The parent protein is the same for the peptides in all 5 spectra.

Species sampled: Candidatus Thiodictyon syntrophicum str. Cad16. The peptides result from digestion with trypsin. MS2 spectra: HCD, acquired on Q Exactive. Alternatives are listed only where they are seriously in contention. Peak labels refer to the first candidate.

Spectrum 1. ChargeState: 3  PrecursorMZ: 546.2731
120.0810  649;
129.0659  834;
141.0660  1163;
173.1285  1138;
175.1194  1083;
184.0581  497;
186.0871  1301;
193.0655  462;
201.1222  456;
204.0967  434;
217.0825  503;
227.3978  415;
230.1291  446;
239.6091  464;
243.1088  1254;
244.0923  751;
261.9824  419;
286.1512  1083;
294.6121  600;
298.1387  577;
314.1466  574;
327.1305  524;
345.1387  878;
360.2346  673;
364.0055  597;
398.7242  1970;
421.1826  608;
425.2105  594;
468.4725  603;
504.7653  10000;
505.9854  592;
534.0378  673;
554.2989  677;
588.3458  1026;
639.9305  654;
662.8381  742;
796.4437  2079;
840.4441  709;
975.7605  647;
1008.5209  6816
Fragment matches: [(175.1194, "y1"), (360.2346, "y3"), (588.3458, "y5"), (796.4437, "y7"), (398.7242, "y7 2+"), (1008.5209, "y9"), (504.7653, "y9 2+"), (554.2989, "y10 2+"), (186.0871, "b3"), (243.1088, "b4"), (314.1466, "b5"), (286.1512, "a5"), (129.0659, "int(GA)"), (173.1285, "int(TV-CO)"), (201.1222, "int(TV)"), (217.0825, "int(DT)"), (244.0923, "int(GAD)"), (345.1387, "int(GADT)"), (421.1826, "int(PDAH)")]
Peptide call: GGAGADTVPDAHVEGKR
Probability correct: 99%

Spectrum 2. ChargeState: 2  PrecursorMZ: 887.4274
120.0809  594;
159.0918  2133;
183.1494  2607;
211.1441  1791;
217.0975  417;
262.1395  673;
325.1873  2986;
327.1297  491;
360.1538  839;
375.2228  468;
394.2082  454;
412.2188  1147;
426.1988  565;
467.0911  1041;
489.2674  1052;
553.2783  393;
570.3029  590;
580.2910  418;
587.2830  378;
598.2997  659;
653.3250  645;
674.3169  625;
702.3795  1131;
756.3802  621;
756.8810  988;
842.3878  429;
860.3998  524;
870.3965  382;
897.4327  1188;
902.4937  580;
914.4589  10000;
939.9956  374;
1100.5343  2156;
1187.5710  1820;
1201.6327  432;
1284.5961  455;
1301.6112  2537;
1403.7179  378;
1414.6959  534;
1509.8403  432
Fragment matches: [(262.1395, "y2"), (375.2228, "y3"), (489.2674, "y4"), (702.3795, "y6"), (914.4589, "y8"), (1100.5343, "y9"), (1187.5710, "y10"), (1301.6112, "y11"), (1414.6959, "y12"), (756.3802, "y13 2+"), (360.1538, "b3"), (587.2830, "b5"), (674.3169, "b6"), (860.3998, "b7"), (897.4327, "y8-NH3"), (1284.5961, "y11-NH3"), (842.3878, "b7-H2O"), (183.1494, "int(PL-CO)"), (211.1441, "int(PL)"), (325.1873, "int(PLN)"), (327.1297, "int(PDN)"), (412.2188, "int(PLNS)"), (426.1988, "int(PDNV)"), (598.2997, "int(PLNSW)"), (653.3250, "int(PDNVNL)"), (120.0809, "imm. F"), (159.0918, "imm. W"), (756.8810, "y13 2+ iso1")]
Peptide call: FDPLNSWPDNVNLDK
Probability correct: 99%

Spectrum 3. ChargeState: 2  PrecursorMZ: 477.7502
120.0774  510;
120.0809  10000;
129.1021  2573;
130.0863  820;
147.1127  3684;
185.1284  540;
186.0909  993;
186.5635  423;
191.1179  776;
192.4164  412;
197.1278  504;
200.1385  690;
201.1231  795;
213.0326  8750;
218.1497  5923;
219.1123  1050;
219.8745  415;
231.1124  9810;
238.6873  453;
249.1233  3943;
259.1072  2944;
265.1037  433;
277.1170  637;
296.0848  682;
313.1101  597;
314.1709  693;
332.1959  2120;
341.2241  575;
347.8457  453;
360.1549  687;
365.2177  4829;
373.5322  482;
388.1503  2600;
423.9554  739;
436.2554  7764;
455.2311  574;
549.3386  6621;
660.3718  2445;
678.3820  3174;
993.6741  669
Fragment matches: [(147.1127, "y1"), (218.1497, "y2"), (365.2177, "y3"), (436.2554, "y4"), (549.3386, "y5"), (678.3820, "y6"), (277.1170, "b2"), (129.1021, "y1-H2O"), (130.0863, "y1-NH3"), (200.1385, "y2-H2O"), (201.1231, "y2-NH3"), (660.3718, "y6-H2O"), (259.1072, "b2-H2O"), (388.1503, "b3-H2O"), (249.1233, "a2"), (185.1284, "int(LA)"), (191.1179, "int(AF-CO)"), (219.1123, "int(AF)"), (314.1709, "int(ELA)"), (332.1959, "int(LAF)"), (120.0809, "imm. F")]
Peptide call: EFELAFAK
Probability correct: 99%

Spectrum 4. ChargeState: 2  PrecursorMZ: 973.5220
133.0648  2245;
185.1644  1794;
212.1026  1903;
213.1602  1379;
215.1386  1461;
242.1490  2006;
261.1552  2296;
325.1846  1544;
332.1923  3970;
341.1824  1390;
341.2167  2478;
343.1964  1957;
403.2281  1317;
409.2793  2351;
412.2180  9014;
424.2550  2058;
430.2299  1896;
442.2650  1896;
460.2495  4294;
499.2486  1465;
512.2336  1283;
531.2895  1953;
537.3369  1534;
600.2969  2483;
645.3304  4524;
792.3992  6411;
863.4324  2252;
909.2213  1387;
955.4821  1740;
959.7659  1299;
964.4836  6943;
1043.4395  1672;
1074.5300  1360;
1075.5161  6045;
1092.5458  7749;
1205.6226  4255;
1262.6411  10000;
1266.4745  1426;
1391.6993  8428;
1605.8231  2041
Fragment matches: [(261.1552, "y3"), (332.1923, "y4"), (403.2281, "y5"), (460.2495, "y6"), (531.2895, "y7"), (645.3304, "y8"), (792.3992, "y9"), (863.4324, "y10"), (964.4836, "y11"), (1092.5458, "y12"), (1205.6226, "y13"), (1262.6411, "y14"), (1391.6993, "y15"), (1605.8231, "y17"), (213.1602, "b2"), (341.2167, "b3"), (442.2650, "b4"), (1074.5300, "y12-H2O"), (1075.5161, "y12-NH3"), (424.2550, "b4-H2O"), (537.3369, "b5-H2O"), (185.1644, "a2"), (215.1386, "int(TL)"), (242.1490, "int(LQ)"), (325.1846, "int(LQT-H2O)"), (343.1964, "int(LQT)")]
Peptide call: VLQTLEGIQTAFNAGAAGGK
Probability correct: 99%

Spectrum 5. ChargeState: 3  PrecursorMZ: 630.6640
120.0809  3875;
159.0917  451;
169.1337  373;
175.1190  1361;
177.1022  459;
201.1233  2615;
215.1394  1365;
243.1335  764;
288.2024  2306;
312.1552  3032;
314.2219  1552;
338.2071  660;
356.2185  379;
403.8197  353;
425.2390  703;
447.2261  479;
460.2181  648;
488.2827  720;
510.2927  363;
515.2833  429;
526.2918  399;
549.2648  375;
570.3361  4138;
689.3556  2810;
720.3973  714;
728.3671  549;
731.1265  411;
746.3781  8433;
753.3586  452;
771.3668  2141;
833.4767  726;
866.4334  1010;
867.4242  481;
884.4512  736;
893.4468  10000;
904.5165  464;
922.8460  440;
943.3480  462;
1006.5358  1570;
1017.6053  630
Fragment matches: [(175.1190, "y1"), (288.2024, "y2"), (488.2827, "y4"), (689.3556, "y6"), (746.3781, "y7"), (893.4468, "y8"), (447.2261, "y8 2+"), (1006.5358, "y9"), (460.2181, "b4"), (771.3668, "b7"), (884.4512, "b8"), (728.3671, "y7-H2O"), (753.3586, "b7-H2O"), (866.4334, "b8-H2O"), (215.1394, "int(EL-CO)"), (243.1335, "int(EL)"), (312.1552, "int(PVD)"), (425.2390, "int(PVDL)"), (120.0809, "imm. F"), (159.0917, "imm. W")]
Peptide call: WTATPVDLIFGSNAELR
Probability correct: 99%

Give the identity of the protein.
Catalase-peroxidase (katG, A0A2K8U2Z3).

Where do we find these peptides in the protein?
FDPLNSWPDNVNLDK (127-141), GGAGADTVPDAHVEGKR (356-372), EFELAFAK (403-410), VLQTLEGIQTAFNAGAAGGK (516-535), WTATPVDLIFGSNAELR (689-705).

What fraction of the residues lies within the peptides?
The sequence coverage is 77 of 742 residues, equal to 10%.